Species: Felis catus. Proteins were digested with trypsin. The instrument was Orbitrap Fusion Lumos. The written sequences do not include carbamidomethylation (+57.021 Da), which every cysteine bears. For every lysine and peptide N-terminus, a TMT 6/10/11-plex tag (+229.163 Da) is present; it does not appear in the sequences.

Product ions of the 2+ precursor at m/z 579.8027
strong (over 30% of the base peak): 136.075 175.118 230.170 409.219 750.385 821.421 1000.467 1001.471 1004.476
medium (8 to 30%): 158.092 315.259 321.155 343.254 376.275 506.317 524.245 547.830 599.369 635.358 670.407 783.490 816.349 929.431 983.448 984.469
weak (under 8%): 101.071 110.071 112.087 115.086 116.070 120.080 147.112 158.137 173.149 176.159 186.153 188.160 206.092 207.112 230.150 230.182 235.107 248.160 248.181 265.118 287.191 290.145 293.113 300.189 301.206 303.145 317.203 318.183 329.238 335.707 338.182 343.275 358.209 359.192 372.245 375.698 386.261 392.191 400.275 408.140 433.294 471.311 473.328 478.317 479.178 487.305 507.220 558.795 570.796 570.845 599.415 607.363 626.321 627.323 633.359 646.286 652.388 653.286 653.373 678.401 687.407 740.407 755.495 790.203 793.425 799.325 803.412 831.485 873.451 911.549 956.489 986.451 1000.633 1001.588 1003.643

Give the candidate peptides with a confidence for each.
#1 IYEDAYR	0.99

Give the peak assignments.
112.09  imm. R-NH3
136.08  imm. Y
158.09  y1-NH3
175.12  y1
207.11  AY-CO internal
230.17  whole tag
235.11  AY internal
265.12  YE-CO internal
293.11  YE internal
315.26  a1
321.16  y2-NH3
338.18  y2
343.25  b1
392.19  y3-NH3
408.14  YED internal
409.22  y3
478.32  a2
479.18  YEDA internal
506.32  b2
507.22  y4-NH3
524.25  y4
570.80  p-H2O²⁺
607.36  a3
635.36  b3
653.29  y5
750.39  b4
793.43  a5
799.33  y6-NH3
803.41  b5-H2O
816.35  y6
821.42  b5

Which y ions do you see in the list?
y1, y2, y3, y4, y5 and y6.

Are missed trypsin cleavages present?
None were missed.

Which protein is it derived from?
Transcription factor A, mitochondrial (TFAM, A0ABI7ZCS7), residues 139 to 145.